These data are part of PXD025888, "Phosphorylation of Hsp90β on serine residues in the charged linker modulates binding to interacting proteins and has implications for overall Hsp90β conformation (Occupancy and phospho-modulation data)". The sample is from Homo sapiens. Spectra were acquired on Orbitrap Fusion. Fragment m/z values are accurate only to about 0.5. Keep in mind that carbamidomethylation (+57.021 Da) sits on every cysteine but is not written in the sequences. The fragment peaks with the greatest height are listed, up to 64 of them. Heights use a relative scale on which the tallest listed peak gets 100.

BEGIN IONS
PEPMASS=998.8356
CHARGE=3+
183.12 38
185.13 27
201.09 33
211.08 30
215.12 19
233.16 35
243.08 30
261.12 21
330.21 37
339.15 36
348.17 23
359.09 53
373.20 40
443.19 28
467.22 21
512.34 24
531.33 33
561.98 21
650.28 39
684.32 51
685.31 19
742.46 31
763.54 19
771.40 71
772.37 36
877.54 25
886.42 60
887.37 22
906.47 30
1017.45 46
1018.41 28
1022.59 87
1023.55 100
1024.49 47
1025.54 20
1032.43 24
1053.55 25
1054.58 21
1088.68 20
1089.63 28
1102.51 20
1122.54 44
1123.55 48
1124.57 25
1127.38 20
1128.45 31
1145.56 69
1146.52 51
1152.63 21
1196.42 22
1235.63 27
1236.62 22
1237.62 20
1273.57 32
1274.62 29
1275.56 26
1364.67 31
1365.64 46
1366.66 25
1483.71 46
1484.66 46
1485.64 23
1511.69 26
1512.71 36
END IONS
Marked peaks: 185.13 y1, 201.09 a2, 211.08 b2-H2O, 359.09 y3, 512.34 b9++, 561.98 b10++, 684.32 y6, 685.31 y6 iso1, 742.46 y13++, 771.40 y7, 772.37 y7 iso1, 886.42 y8, 887.37 y8 iso1, 906.47 b8-H2O, 1017.45 y9, 1018.41 y9 iso1, 1023.55 b9, 1024.49 b9 iso1, 1122.54 b10, 1145.56 y10, 1146.52 y10 iso1, 1235.63 b11, 1236.62 b11 iso1, 1273.57 y11, 1274.62 y11 iso1, 1364.67 b12, 1483.71 y13, 1484.66 y13 iso1, 1511.69 b13
Peptide: EVMQVLSHVVLEFPLQQMDSPLDSSR[Label:13C(6)15N(4)] - secure, 98%
Chemical formula: C124[13C]6H210N30[15N]4O42S2
From protein: Translation initiation factor eIF2B subunit epsilon (EIF2B5, Q13144)
Stretches of unproven order: E1-V9, P14-L15, P21-D23